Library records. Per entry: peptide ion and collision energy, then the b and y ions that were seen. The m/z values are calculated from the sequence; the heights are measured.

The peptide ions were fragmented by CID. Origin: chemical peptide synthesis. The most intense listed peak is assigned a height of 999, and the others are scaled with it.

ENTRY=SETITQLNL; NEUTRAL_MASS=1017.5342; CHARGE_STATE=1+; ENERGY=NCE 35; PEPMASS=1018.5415
Mz: 318.130 intensity: 10 label: b3; Mz: 359.229 intensity: 30 label: y3;
Mz: 431.214 intensity: 40 label: b4; Mz: 487.287 intensity: 120 label: y4;
Mz: 532.261 intensity: 60 label: b5; Mz: 588.335 intensity: 330 label: y5;
Mz: 660.320 intensity: 300 label: b6; Mz: 701.419 intensity: 70 label: y6;
Mz: 773.404 intensity: 999 label: b7; Mz: 802.467 intensity: 140 label: y7;
Mz: 887.447 intensity: 539 label: b8
END

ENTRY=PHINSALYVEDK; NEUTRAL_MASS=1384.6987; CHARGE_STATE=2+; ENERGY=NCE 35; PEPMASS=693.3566
Mz: 235.119 intensity: 490 label: b2; Mz: 262.140 intensity: 100 label: y2;
Mz: 348.203 intensity: 100 label: b3; Mz: 391.182 intensity: 70 label: y3;
Mz: 448.735 intensity: 10 label: b8^2; Mz: 462.246 intensity: 50 label: b4;
Mz: 490.251 intensity: 120 label: y4; Mz: 549.278 intensity: 40 label: b5;
Mz: 620.315 intensity: 60 label: b6; Mz: 644.830 intensity: 719 label: y11^2;
Mz: 653.314 intensity: 160 label: y5; Mz: 733.399 intensity: 130 label: b7;
Mz: 766.398 intensity: 80 label: y6; Mz: 837.435 intensity: 130 label: y7;
Mz: 896.462 intensity: 130 label: b8; Mz: 924.467 intensity: 160 label: y8;
Mz: 995.531 intensity: 180 label: b9; Mz: 1038.510 intensity: 689 label: y9;
Mz: 1124.573 intensity: 210 label: b10; Mz: 1151.594 intensity: 999 label: y10;
Mz: 1239.600 intensity: 120 label: b11; Mz: 1288.653 intensity: 20 label: y11
END

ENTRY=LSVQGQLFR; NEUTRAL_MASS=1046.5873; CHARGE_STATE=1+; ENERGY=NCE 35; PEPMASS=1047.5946
Mz: 322.187 intensity: 147 label: y2; Mz: 428.250 intensity: 382 label: b4;
Mz: 435.271 intensity: 382 label: y3; Mz: 485.272 intensity: 382 label: b5;
Mz: 563.330 intensity: 294 label: y4; Mz: 613.330 intensity: 646 label: b6;
Mz: 620.352 intensity: 999 label: y5; Mz: 726.414 intensity: 529 label: b7;
Mz: 748.410 intensity: 617 label: y6; Mz: 847.478 intensity: 793 label: y7;
Mz: 873.483 intensity: 353 label: b8; Mz: 934.510 intensity: 500 label: y8
END

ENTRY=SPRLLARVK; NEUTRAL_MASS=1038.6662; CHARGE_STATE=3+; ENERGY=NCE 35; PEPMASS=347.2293
Mz: 147.113 intensity: 157 label: y1; Mz: 171.100 intensity: 34 label: b3^2;
Mz: 185.092 intensity: 157 label: b2; Mz: 201.645 intensity: 67 label: y3^2;
Mz: 227.642 intensity: 157 label: b4^2; Mz: 237.163 intensity: 79 label: y4^2;
Mz: 246.181 intensity: 79 label: y2; Mz: 284.184 intensity: 101 label: b5^2;
Mz: 293.705 intensity: 112 label: y5^2; Mz: 319.703 intensity: 34 label: b6^2;
Mz: 341.193 intensity: 797 label: b3; Mz: 350.247 intensity: 11 label: y6^2;
Mz: 397.753 intensity: 875 label: b7^2; Mz: 402.282 intensity: 168 label: y3;
Mz: 428.298 intensity: 573 label: y7^2; Mz: 447.288 intensity: 325 label: b8^2;
Mz: 454.277 intensity: 483 label: b4; Mz: 473.319 intensity: 999 label: y4;
Mz: 476.824 intensity: 921 label: y8^2; Mz: 567.361 intensity: 90 label: b5;
Mz: 586.404 intensity: 90 label: y5; Mz: 638.398 intensity: 22 label: b6
END

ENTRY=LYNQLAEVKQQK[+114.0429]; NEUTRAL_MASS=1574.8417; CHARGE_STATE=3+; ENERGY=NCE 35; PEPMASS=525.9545
Mz: 261.156 intensity: 120 label: y1; Mz: 277.155 intensity: 120 label: b2;
Mz: 372.722 intensity: 40 label: y5^2; Mz: 389.214 intensity: 50 label: y2;
Mz: 391.198 intensity: 30 label: b3; Mz: 437.243 intensity: 40 label: y6^2;
Mz: 472.762 intensity: 70 label: y7^2; Mz: 517.273 intensity: 160 label: y3;
Mz: 519.256 intensity: 100 label: b4; Mz: 530.295 intensity: 10 label: b9^2;
Mz: 593.333 intensity: 150 label: y9^2; Mz: 594.325 intensity: 60 label: b10^2;
Mz: 632.340 intensity: 70 label: b5; Mz: 645.368 intensity: 100 label: y4;
Mz: 650.354 intensity: 999 label: y10^2; Mz: 658.354 intensity: 80 label: b11^2;
Mz: 703.377 intensity: 40 label: b6; Mz: 731.886 intensity: 430 label: y11^2;
Mz: 744.436 intensity: 60 label: y5; Mz: 832.420 intensity: 40 label: b7;
Mz: 873.479 intensity: 30 label: y6; Mz: 944.516 intensity: 20 label: y7;
Mz: 1057.600 intensity: 10 label: y8
END

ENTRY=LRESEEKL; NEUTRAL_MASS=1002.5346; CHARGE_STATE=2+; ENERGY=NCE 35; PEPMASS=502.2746
Mz: 260.197 intensity: 90 label: y2; Mz: 270.192 intensity: 40 label: b2;
Mz: 372.680 intensity: 30 label: b6^2; Mz: 389.239 intensity: 240 label: y3;
Mz: 399.235 intensity: 40 label: b3; Mz: 436.727 intensity: 180 label: b7^2;
Mz: 445.733 intensity: 809 label: y7^2; Mz: 486.267 intensity: 60 label: b4;
Mz: 605.314 intensity: 20 label: y5; Mz: 615.310 intensity: 689 label: b5;
Mz: 734.357 intensity: 20 label: y6; Mz: 744.352 intensity: 999 label: b6;
Mz: 872.447 intensity: 170 label: b7; Mz: 890.458 intensity: 20 label: y7
END

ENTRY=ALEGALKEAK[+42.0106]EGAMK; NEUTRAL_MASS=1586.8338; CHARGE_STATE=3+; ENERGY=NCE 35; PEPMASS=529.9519
Mz: 185.128 intensity: 70 label: b2; Mz: 314.171 intensity: 20 label: b3;
Mz: 353.184 intensity: 10 label: y6^2; Mz: 388.702 intensity: 10 label: y7^2;
Mz: 406.212 intensity: 20 label: y4; Mz: 442.230 intensity: 30 label: b5;
Mz: 453.223 intensity: 10 label: y8^2; Mz: 517.271 intensity: 70 label: y9^2;
Mz: 535.254 intensity: 20 label: y5; Mz: 555.314 intensity: 20 label: b6;
Mz: 573.813 intensity: 90 label: y10^2; Mz: 591.822 intensity: 10 label: b11^2;
Mz: 609.332 intensity: 40 label: y11^2; Mz: 620.333 intensity: 10 label: b12^2;
Mz: 637.842 intensity: 240 label: y12^2; Mz: 655.851 intensity: 20 label: b13^2;
Mz: 702.364 intensity: 999 label: y13^2; Mz: 705.360 intensity: 20 label: y6;
Mz: 721.371 intensity: 20 label: b14^2; Mz: 758.906 intensity: 10 label: y14^2
END

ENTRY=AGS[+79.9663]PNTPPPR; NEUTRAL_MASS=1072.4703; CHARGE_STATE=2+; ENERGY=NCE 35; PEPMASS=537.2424
Mz: 175.119 intensity: 40 label: y1; Mz: 272.172 intensity: 60 label: y2;
Mz: 284.166 intensity: 20 label: y5^2; Mz: 296.064 intensity: 100 label: b3;
Mz: 341.188 intensity: 10 label: y6^2; Mz: 369.224 intensity: 90 label: y3;
Mz: 389.714 intensity: 130 label: y7^2; Mz: 393.117 intensity: 30 label: b4;
Mz: 466.277 intensity: 999 label: y4; Mz: 473.213 intensity: 180 label: y8^2;
Mz: 501.724 intensity: 120 label: y9^2; Mz: 507.160 intensity: 150 label: b5;
Mz: 567.325 intensity: 140 label: y5; Mz: 608.208 intensity: 180 label: b6;
Mz: 681.368 intensity: 110 label: y6; Mz: 705.260 intensity: 70 label: b7;
Mz: 778.421 intensity: 120 label: y7; Mz: 802.313 intensity: 20 label: b8;
Mz: 945.419 intensity: 20 label: y8
END

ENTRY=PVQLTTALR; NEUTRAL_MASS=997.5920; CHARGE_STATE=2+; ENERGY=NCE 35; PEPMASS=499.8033
Mz: 175.119 intensity: 30 label: y1; Mz: 197.128 intensity: 190 label: b2;
Mz: 288.203 intensity: 40 label: y2; Mz: 325.187 intensity: 310 label: b3;
Mz: 359.240 intensity: 70 label: y3; Mz: 401.743 intensity: 50 label: y7^2;
Mz: 438.271 intensity: 150 label: b4; Mz: 451.277 intensity: 30 label: y8^2;
Mz: 460.288 intensity: 180 label: y4; Mz: 539.319 intensity: 60 label: b5;
Mz: 561.336 intensity: 430 label: y5; Mz: 640.366 intensity: 10 label: b6;
Mz: 674.420 intensity: 509 label: y6; Mz: 711.404 intensity: 20 label: b7;
Mz: 802.478 intensity: 999 label: y7; Mz: 824.488 intensity: 20 label: b8;
Mz: 901.547 intensity: 70 label: y8
END

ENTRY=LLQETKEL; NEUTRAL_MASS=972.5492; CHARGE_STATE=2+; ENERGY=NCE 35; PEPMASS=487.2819
Mz: 227.175 intensity: 350 label: b2; Mz: 245.647 intensity: 30 label: y4^2;
Mz: 261.145 intensity: 90 label: y2; Mz: 355.234 intensity: 230 label: b3;
Mz: 357.213 intensity: 120 label: b6^2; Mz: 374.198 intensity: 839 label: y6^2;
Mz: 389.239 intensity: 120 label: y3; Mz: 421.735 intensity: 999 label: b7^2;
Mz: 430.740 intensity: 519 label: y7^2; Mz: 585.324 intensity: 110 label: b5;
Mz: 619.330 intensity: 330 label: y5; Mz: 713.419 intensity: 260 label: b6;
Mz: 747.388 intensity: 809 label: y6; Mz: 842.462 intensity: 509 label: b7;
Mz: 860.472 intensity: 70 label: y7
END

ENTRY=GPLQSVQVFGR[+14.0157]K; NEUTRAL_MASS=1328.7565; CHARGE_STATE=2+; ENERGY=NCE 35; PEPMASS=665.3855
Mz: 268.166 intensity: 130 label: b3; Mz: 317.230 intensity: 60 label: y2;
Mz: 374.251 intensity: 270 label: y3; Mz: 396.224 intensity: 220 label: b4;
Mz: 424.261 intensity: 30 label: y7^2; Mz: 467.777 intensity: 60 label: y8^2;
Mz: 483.256 intensity: 70 label: b5; Mz: 521.319 intensity: 599 label: y4;
Mz: 531.806 intensity: 430 label: y9^2; Mz: 582.325 intensity: 130 label: b6;
Mz: 588.348 intensity: 220 label: y10^2; Mz: 592.333 intensity: 200 label: b11^2;
Mz: 620.388 intensity: 599 label: y5; Mz: 636.875 intensity: 270 label: y11^2;
Mz: 710.383 intensity: 70 label: b7; Mz: 748.446 intensity: 829 label: y6;
Mz: 809.452 intensity: 200 label: b8; Mz: 847.515 intensity: 529 label: y7;
Mz: 934.547 intensity: 999 label: y8; Mz: 956.520 intensity: 130 label: b9;
Mz: 1013.541 intensity: 30 label: b10; Mz: 1062.605 intensity: 280 label: y9;
Mz: 1175.690 intensity: 70 label: y10; Mz: 1183.658 intensity: 120 label: b11
END